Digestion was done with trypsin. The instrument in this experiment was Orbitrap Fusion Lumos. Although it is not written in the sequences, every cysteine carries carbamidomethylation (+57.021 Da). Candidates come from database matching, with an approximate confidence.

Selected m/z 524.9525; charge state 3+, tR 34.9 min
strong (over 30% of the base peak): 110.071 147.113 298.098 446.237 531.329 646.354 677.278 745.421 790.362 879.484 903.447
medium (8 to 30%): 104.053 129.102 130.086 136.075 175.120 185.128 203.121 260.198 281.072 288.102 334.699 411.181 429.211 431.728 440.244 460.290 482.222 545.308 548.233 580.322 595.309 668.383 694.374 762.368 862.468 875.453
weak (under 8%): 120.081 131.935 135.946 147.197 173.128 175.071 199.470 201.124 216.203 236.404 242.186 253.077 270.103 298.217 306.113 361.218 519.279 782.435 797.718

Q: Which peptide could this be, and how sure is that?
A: CHLAIVPNHAVVSR [high]

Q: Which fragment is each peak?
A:
110.071	immonium H
175.120	y1
270.103	a2
298.098	b2
334.699	y6(2+)
361.218	y3
411.181	b3
431.728	y8-NH3(2+)
440.244	y8(2+)
460.290	y4
482.222	b4
519.279	p-NH3(3+)
531.329	y5
595.309	b5
668.383	y6
694.374	b6
782.435	y7
862.468	y8-NH3
879.484	y8

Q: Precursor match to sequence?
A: Since the calculated m/z is 524.9524, the error works out to +0.1 ppm.